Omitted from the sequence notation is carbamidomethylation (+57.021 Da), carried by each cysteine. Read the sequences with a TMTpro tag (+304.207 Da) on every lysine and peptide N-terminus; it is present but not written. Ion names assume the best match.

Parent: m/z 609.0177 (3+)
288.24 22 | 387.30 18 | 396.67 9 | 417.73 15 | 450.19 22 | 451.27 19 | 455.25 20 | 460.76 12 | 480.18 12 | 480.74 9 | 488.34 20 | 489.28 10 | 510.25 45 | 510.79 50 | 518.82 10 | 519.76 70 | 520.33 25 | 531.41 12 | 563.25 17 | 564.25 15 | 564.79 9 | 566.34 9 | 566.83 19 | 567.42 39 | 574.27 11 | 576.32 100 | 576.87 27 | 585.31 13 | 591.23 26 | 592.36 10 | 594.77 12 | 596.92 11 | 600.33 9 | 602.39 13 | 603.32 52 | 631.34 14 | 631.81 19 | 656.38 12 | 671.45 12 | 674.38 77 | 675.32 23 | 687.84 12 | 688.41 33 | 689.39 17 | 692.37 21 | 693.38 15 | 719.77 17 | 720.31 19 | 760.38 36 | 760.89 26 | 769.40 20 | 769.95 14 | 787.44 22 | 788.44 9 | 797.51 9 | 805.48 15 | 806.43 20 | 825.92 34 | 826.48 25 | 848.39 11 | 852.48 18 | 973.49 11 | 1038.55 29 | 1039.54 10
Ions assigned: 288.24 y2 | 387.30 y3 | 488.34 y4 | 603.32 y5 | 674.38 y6 | 787.44 y7 | 973.49 y9 | 531.41 b2 | 602.39 b3 | 852.48 b5 | 1038.55 b7 | 519.76 b7++ | 576.32 b8++ | 769.40 b12++ | 825.92 b13++ | 585.31 y5-H2O | 656.38 y6-H2O | 671.45 b4-H2O | 510.79 b7-H2O++ | 567.42 b8-H2O++ | 760.38 b12-H2O++ | 675.32 y6 13C | 788.44 y7 13C | 1039.54 b7 13C
Proposed sequence: LIASYGELADTVIR (secure, 99%)
PTMs: only the fixed ones; Molecular formula: C76[13C]7H138N18[15N]2O25; Matched intensity: 52%; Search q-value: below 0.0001; Organism: Streptomyces formicae; Order not fixed by the main ion series: L1-I2, S4-Y5, G6-E7

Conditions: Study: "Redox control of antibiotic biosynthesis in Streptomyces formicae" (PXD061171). Species of origin: Streptomyces formicae. Conditions of this sample: material: whole-cell biomass; medium: SFM agar; time: 5 days growth. Cleavage enzyme: trypsin. Instrument used: Orbitrap Eclipse. Fragmentation used: CID. Fragment tolerance: 0.5 m/z.